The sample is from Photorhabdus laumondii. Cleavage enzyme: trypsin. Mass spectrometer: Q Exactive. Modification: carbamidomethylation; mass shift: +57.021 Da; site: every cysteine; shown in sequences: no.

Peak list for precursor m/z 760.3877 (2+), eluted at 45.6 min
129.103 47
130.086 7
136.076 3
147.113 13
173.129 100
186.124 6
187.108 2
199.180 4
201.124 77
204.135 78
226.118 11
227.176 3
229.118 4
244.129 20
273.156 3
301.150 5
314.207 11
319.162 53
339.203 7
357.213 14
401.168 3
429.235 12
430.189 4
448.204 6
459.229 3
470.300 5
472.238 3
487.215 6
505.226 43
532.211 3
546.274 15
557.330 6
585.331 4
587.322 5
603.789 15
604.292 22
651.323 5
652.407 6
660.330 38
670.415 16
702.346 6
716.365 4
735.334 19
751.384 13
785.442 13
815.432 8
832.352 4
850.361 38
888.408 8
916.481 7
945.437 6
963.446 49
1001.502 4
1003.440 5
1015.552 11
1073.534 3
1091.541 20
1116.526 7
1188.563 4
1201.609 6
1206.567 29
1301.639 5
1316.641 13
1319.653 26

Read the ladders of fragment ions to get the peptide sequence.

From precursor m/z 760.3877 and charge 2+, the neutral mass comes to 1518.761 Da.

y-ion series, C-terminus onward, starting at 19.018 (water plus a proton):
y1 147.113: +128.095 = K
y2 204.135: +57.022 = G
y3 319.162: +115.027 = D
y4 448.204: +129.042 = E
y5 505.226: +57.022 = G
y6 604.292: +99.066 = V
y7 735.334: +131.042 = M
y8 850.361: +115.027 = D
y9 963.446: +113.085 = L/I
y10 1091.541: +128.095 = K
y11 1206.567: +115.026 = D
y12 1319.653: +113.086 = L/I
Final y -> MH+: 200.12 = a gap that may be L/I + S, or T + V (this step gives no order)

b series | from N-terminus | start H+ (1.007):
b2 201.124: +200.117 = a gap that may be L/I + S, or T + V (this step gives no order)
b3 314.207: +113.083 = L/I
b4 429.235: +115.028 = D
b5 557.330: +128.095 = K
b6 670.415: +113.085 = L/I
b7 785.442: +115.027 = D
b8 916.481: +131.039 = M
b9 1015.552: +99.071 = V
b11 1201.609: +186.057 = a gap that may be A + D, or E + G (this step gives no order)
b12 1316.641: +115.032 = D
From the end of the b ladder to the whole peptide (MH+, less water): 185.12 = a gap that may be G + K (this step gives no order)

That gives [200.117 Da]LDKLDMVGEDGK; these steps do not settle the rest. Each L may be isoleucine.

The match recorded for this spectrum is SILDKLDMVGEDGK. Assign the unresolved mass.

200.117 = SI (calculated 200.116)
Peptide mass: 1518.760 Da (calculated).

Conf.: high, 99%
Explained peaks: 129.103 = y1-H2O | 130.086 = y1-NH3 | 147.113 = y1 | 173.129 = a2 | 186.124 = y2-H2O | 187.108 = y2-NH3 | 199.180 = int(IL-CO) | 201.124 = b2 | 204.135 = y2 | 227.176 = int(IL) | 229.118 = int(LD) | 244.129 = int(DK) | 301.150 = y3-H2O | 314.207 = b3 | 319.162 = y3 | 357.213 = int(LDK) | 401.168 = int(VGED) | 429.235 = b4 | 430.189 = y4-H2O | 448.204 = y4 | 459.229 = int(LDMV) | 470.300 = int(ILDK) | 472.238 = int(DKLD) | 487.215 = y5-H2O | 505.226 = y5 | 546.274 = y10++ | 557.330 = b5 | 603.789 = y11++ | 604.292 = y6 | 651.323 = y12-H2O++ | 652.407 = b6-H2O | 660.330 = y12++ | 670.415 = b6 | 735.334 = y7 | 751.384 = parent-H2O++ | 785.442 = b7 | 832.352 = y8-H2O | 850.361 = y8 | 916.481 = b8 | 945.437 = y9-H2O | 963.446 = y9 | 1015.552 = b9 | 1073.534 = y10-H2O | 1091.541 = y10 | 1188.563 = y11-H2O | 1201.609 = b11 | 1206.567 = y11 | 1301.639 = y12-H2O | 1316.641 = b12 | 1319.653 = y12